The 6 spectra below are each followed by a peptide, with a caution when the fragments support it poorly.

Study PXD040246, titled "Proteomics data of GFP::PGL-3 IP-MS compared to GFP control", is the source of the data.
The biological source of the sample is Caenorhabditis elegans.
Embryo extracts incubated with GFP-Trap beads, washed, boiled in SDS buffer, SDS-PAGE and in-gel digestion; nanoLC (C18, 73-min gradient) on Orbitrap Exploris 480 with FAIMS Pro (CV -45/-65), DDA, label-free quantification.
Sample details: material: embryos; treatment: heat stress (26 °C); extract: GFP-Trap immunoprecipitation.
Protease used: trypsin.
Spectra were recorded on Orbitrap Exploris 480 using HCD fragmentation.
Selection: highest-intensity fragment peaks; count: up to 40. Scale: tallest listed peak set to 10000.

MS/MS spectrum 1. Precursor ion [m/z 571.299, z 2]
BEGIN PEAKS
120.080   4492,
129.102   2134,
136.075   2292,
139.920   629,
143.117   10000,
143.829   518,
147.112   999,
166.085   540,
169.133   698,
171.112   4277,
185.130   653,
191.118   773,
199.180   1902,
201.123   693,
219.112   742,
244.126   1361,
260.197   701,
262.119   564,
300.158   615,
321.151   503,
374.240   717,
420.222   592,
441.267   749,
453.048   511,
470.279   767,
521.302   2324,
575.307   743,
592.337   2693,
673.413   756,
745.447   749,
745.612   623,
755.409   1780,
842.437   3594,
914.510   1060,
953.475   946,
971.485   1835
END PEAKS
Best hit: GLESYAFNLK (prob. 0.99)
Calculated monoisotopic mass: 1140.5815 Da
Fragment assignments:
immonium F	120.080
y1-H2O	129.102
immonium Y	136.075
a2	143.117
y1	147.112
b2	171.112
AF-CO internal	191.118
AF internal	219.112
y2	260.197
FN internal	262.119
b3	300.158
y3	374.240
y4	521.302
y5	592.337
y6	755.409
y7	842.437
y8-H2O	953.475
y8	971.485

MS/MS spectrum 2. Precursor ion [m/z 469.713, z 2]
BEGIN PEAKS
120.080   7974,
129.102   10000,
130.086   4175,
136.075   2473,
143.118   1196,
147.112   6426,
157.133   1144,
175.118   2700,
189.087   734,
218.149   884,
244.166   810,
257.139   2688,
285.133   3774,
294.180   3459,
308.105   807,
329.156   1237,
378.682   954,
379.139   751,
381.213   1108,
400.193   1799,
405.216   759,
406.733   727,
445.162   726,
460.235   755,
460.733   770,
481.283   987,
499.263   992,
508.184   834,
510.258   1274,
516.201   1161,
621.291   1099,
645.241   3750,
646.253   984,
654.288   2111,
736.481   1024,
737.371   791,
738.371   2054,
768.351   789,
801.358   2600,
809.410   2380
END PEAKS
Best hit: HFC[Carbamidomethyl]AEFK (prob. 0.99)
Calculated monoisotopic mass: 937.4116 Da
Fragment assignments:
immonium F	120.080
y1-H2O	129.102
y1-NH3	130.086
y1	147.112
a2	257.139
b2	285.133
y2	294.180
FC[Carbamidomethyl] internal	308.105
FC[Carbamidomethyl]A internal	379.139
y3-H2O	405.216
b3	445.162
FC[Carbamidomethyl]AE internal	508.184
b4	516.201
b5	645.241
y5	654.288
y6	801.358

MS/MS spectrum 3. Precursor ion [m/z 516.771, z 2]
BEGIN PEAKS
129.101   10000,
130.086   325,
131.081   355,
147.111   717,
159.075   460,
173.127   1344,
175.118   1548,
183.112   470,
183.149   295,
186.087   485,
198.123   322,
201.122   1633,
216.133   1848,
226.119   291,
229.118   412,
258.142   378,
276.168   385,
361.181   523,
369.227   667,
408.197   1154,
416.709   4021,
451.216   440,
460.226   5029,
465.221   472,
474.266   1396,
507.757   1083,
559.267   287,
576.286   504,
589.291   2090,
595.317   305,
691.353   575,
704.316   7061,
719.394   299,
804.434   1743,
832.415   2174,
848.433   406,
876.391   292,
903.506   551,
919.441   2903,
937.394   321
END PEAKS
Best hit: LSKDDIE[Carbamidomethyl]R (prob. 0.90)
Calculated monoisotopic mass: 1031.5247 Da
Fragment assignments:
a2	173.127
y1	175.118
b2-H2O	183.112
SK-H2O internal	198.123
b2	201.122
SK internal	216.133
DI internal	229.118
y2	361.181
y6-NH3++	408.197
y6++	416.709
y7-H2O++	451.216
y7++	460.226
y3	474.266
prec-H2O++	507.757
b5	559.267
y4	589.291
y5	704.316
y6	832.415
y7	919.441

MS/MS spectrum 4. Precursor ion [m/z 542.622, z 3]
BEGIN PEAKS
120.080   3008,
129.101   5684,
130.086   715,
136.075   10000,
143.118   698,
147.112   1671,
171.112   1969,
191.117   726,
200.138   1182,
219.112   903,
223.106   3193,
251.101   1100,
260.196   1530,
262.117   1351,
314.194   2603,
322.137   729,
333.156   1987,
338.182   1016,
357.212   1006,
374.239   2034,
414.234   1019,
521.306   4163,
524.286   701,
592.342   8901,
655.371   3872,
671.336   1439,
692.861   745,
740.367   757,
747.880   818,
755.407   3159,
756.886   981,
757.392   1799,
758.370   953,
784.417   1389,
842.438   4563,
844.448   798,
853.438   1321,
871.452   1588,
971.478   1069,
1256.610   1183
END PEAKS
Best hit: IGAKN[Deamidated]GLESYAFNLK (prob. 0.95)
Calculated monoisotopic mass: 1624.8461 Da
Fragment assignments:
immonium F	120.080
y1-H2O	129.101
y1-NH3	130.086
immonium Y	136.075
a2	143.118
y1	147.112
b2	171.112
AF-CO internal	191.117
AK internal	200.138
AF internal	219.112
SY-CO internal	223.106
SY internal	251.101
y2	260.196
FN internal	262.117
SYA internal	322.137
AFN internal	333.156
y3-NH3	357.212
y3	374.239
KN[Deamidated]GL internal	414.234
y4	521.306
b6-H2O	524.286
y5	592.342
b7	655.371
y12++	692.861
b14++	740.367
y14-H2O++	747.880
y6	755.407
y14++	756.886
b8	784.417
y7	842.438
b9-H2O	853.438
b9	871.452
y8	971.478
y11	1256.610

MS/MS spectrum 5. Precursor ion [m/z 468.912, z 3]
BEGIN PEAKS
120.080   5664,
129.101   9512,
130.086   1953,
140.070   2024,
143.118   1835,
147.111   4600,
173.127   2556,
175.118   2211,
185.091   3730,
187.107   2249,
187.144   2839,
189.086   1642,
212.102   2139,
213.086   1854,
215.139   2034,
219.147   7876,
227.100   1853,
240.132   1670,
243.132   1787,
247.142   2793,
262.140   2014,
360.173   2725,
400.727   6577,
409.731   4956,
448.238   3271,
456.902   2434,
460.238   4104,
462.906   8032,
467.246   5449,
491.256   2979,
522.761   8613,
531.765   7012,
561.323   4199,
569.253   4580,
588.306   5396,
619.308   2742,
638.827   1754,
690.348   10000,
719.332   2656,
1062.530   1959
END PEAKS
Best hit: QTIEDEKLK[Carboxymethyl]DK (prob. 0.75)
Fragment assignments:
y1-H2O	129.101
y1-NH3	130.086
y1	147.111
TI-CO internal	187.144
b2-H2O	212.102
b2-NH3	213.086
TI internal	215.139
IE internal	243.132
y2	262.140
y6-H2O++	400.727
y6++	409.731
y3	448.238
prec-H2O+++	462.906
y7++	467.246
y8-H2O++	522.761
y8++	531.765
y4	561.323
b5-H2O	569.253
y9++	588.306
y10++	638.827
y8	1062.530

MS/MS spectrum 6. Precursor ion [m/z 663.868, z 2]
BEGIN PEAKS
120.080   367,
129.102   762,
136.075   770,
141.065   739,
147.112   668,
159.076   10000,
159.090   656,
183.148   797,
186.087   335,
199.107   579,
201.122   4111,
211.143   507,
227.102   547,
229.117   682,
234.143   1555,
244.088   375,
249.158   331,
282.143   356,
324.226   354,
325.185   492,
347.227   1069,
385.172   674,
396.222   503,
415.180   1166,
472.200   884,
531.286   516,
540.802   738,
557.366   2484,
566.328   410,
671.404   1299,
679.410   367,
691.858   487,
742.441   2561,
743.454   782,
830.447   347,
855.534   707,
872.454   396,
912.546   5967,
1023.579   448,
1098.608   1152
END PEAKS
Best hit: DLE[Carbamidomethyl]GLANPIISK (prob. 0.90)
Calculated monoisotopic mass: 1325.7191 Da
Fragment assignments:
y1-H2O	129.102
y1	147.112
PI-CO internal	183.148
AN internal	186.087
a2	201.122
PI internal	211.143
b2	229.117
y2	234.143
PII internal	324.226
NPI internal	325.185
y3	347.227
LANP internal	396.222
b3	415.180
b4	472.200
y10-H2O++	540.802
y5	557.366
y6	671.404
y7	742.441
y9	912.546
y10	1098.608